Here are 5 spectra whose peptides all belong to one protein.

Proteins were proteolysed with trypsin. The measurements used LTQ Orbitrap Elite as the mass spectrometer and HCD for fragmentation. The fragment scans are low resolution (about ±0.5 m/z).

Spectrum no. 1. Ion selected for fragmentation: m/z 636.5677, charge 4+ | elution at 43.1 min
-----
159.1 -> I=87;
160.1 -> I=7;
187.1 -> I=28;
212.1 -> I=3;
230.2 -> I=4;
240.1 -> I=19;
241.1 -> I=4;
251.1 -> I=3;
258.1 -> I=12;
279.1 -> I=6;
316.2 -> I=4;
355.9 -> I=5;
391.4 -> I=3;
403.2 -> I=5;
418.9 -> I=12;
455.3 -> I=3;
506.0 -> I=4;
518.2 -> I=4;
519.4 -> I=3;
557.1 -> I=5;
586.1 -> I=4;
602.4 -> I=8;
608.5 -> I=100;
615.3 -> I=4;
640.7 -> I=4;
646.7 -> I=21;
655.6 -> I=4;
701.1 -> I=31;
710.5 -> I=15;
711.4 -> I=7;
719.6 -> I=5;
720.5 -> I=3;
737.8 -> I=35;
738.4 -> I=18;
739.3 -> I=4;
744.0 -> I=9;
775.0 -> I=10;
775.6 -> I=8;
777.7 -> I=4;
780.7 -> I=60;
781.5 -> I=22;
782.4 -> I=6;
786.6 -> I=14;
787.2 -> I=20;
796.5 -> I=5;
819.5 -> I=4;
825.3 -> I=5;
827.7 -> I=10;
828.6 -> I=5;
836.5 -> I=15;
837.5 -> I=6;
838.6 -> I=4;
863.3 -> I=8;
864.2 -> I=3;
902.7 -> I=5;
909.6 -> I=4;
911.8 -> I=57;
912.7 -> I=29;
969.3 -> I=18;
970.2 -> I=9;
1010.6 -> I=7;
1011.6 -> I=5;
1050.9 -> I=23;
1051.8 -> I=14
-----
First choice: SVEQYDPATDKWITKAPMTYAK (almost certain, 99%)
Fragment assignments:
710.5,y(6)
355.9,y(6)(2+)
781.5,y(7)
391.4,y(7)(2+)
909.6,y(8)
1010.6,y(9)
655.6,y(11)(2+)
719.6,y(12)(2+)
827.7,y(14)(2+)
863.3,y(15)(2+)
911.8,y(16)(2+)
608.5,y(16)(3+)
969.3,y(17)(2+)
1050.9,y(18)(2+)
701.1,y(18)(3+)
786.6,y(20)(3+)
187.1,b(2)
316.2,b(3)
819.5,b(7)
646.7,y(17)(3+) or y(11)-H2O(2+)
159.1,W immonium
711.4,y(6) 13C
782.4,y(7) 13C
1011.6,y(9) 13C

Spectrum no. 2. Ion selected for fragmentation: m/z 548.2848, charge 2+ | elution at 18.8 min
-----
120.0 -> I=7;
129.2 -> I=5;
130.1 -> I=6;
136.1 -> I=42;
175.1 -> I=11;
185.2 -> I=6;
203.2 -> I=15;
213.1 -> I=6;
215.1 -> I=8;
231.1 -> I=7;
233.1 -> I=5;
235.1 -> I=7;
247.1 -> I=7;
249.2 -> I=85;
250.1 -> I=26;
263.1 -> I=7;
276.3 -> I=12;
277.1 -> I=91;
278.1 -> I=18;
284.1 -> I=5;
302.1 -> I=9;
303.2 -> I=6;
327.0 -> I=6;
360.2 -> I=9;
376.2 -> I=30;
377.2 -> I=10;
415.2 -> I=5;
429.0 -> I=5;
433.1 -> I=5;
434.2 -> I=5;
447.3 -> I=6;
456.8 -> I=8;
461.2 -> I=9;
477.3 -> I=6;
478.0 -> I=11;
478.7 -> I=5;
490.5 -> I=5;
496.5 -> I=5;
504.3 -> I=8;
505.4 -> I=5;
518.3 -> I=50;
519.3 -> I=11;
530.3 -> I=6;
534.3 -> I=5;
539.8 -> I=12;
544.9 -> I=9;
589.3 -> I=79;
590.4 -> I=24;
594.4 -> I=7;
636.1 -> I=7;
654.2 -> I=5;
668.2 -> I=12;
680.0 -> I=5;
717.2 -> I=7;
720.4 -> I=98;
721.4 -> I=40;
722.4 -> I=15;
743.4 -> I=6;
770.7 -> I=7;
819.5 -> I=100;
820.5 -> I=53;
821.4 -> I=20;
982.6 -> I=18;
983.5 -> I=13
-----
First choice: IYVMAGANTR (almost certain, 99%)
Fragment assignments:
175.1,y(1)
276.3,y(2)
461.2,y(4)
518.3,y(5)
589.3,y(6)
720.4,y(7)
819.5,y(8)
982.6,y(9)
277.1,b(2)
376.2,b(3)
249.2,a(2)
136.1,Y immonium
377.2,b(3) 13C
519.3,y(5) 13C
590.4,y(6) 13C
721.4,y(7) 13C
983.5,y(9) 13C

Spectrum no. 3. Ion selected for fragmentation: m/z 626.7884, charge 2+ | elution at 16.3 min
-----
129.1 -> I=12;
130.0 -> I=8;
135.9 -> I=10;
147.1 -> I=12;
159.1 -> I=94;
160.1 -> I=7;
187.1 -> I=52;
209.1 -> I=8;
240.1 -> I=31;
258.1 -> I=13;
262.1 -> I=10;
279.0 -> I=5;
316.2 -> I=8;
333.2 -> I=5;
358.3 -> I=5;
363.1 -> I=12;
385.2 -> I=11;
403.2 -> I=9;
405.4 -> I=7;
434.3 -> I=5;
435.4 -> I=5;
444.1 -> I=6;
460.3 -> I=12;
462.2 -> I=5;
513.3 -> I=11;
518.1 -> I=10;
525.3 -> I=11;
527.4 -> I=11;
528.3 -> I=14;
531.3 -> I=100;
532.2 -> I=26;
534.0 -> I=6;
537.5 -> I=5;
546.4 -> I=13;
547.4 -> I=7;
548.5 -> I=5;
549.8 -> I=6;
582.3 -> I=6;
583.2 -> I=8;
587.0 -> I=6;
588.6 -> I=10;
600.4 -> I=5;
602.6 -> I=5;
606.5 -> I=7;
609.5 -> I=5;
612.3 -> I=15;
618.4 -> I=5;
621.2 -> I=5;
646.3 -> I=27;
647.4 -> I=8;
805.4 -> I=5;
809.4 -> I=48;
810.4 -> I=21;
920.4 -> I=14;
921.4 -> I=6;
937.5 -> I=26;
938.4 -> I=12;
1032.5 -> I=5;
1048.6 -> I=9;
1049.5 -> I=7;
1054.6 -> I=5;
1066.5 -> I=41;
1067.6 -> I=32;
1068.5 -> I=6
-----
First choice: SVEQYDPATDK (almost certain, 99%)
Fragment assignments:
147.1,y(1)
262.1,y(2)
363.1,y(3)
434.3,y(4)
531.3,y(5)
646.3,y(6)
809.4,y(7)
405.4,y(7)(2+)
937.5,y(8)
1066.5,y(9)
583.2,y(10)(2+)
187.1,b(2)
316.2,b(3)
444.1,b(4)
129.1,y(1)-H2O
513.3,y(5)-H2O
920.4,y(8)-NH3
460.3,y(8)-H2O(2+)
1048.6,y(9)-H2O
159.1,a(2)
135.9,Y immonium
532.2,y(5) 13C
647.4,y(6) 13C
810.4,y(7) 13C
921.4,y(8)-NH3 13C
938.4,y(8) 13C
1067.6,y(9) 13C

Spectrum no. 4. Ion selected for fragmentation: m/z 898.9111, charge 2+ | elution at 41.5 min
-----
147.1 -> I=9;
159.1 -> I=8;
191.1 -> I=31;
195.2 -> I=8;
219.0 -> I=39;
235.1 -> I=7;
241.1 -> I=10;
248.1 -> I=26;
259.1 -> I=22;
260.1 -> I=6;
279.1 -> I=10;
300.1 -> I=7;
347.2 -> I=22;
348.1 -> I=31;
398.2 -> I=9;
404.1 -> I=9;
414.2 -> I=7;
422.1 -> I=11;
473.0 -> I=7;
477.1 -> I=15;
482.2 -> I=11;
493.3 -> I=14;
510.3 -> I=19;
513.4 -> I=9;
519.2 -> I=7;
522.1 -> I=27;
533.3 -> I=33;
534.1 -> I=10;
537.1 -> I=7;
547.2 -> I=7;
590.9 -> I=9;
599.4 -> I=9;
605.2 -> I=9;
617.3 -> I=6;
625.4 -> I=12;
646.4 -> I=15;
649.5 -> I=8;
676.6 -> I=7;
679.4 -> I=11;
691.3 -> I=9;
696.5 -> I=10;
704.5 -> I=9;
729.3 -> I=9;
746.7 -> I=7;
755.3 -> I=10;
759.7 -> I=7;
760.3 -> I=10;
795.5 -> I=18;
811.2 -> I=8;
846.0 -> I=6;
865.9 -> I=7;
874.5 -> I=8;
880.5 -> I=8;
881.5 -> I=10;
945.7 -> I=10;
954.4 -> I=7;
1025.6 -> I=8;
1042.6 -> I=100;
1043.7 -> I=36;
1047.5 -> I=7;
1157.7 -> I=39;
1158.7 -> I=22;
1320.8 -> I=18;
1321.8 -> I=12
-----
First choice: SMEEYDPANNIWVTK (almost certain, 99%)
Fragment assignments:
147.1,y(1)
248.1,y(2)
347.2,y(3)
533.3,y(4)
646.4,y(5)
760.3,y(6)
874.5,y(7)
1042.6,y(9)
522.1,y(9)(2+)
1157.7,y(10)
1320.8,y(11)
219.0,b(2)
348.1,b(3)
477.1,b(4)
755.3,b(6)
1025.6,y(9)-NH3
191.1,a(2)
159.1,W immonium
1043.7,y(9) 13C
1158.7,y(10) 13C
1321.8,y(11) 13C

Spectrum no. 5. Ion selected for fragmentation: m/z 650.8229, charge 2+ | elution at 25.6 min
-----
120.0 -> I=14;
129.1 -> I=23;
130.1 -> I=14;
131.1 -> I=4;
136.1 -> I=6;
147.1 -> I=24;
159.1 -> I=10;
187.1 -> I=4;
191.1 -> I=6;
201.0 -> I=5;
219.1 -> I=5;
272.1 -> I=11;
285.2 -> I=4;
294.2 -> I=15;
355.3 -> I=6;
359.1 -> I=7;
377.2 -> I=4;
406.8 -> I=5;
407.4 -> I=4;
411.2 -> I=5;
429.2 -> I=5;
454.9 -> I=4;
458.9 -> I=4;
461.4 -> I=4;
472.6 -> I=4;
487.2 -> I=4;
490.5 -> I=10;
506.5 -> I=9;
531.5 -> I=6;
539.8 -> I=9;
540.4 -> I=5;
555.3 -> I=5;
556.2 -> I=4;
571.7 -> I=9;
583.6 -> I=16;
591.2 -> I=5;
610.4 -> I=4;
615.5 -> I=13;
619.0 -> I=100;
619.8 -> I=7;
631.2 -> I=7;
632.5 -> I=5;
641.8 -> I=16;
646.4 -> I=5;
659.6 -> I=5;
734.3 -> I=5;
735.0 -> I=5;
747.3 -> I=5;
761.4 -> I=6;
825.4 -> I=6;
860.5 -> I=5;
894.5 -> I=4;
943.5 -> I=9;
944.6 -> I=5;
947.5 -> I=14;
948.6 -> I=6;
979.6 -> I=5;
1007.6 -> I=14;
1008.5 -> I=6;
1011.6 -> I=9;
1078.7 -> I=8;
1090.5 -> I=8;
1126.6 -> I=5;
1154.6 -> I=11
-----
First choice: ASMSVDRM(+15.99)LFK (almost certain, 99%)
Fragment assignments:
147.1,y(1)
294.2,y(2)
407.4,y(3)
825.4,y(6)
1011.6,y(8)
506.5,y(8)(2+)
571.7,y(9)(2+)
615.5,y(10)(2+)
159.1,b(2)
377.2,b(4)
591.2,b(6)
747.3,b(7)
894.5,b(8)
1007.6,b(9)
1154.6,b(10)
129.1,y(1)-H2O
272.1,b(3)-H2O
359.1,b(4)-H2O
641.8,precursor-H2O(2+)
120.0,F immonium
1008.5,b(9) 13C

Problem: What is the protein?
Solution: Kelch repeat protein (Ccel_0108, B8I4E2, Ruminiclostridium cellulolyticum).

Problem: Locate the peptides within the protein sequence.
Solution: SVEQYDPATDK (71-81), SVEQYDPATDKWITKAPMTYAK (71-92), SMEEYDPANNIWVTK (162-176), ASMSVDRMLFK (177-187), IYVMAGANTR (242-251).

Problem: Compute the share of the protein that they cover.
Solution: 13% of the sequence (58 out of 445 residues).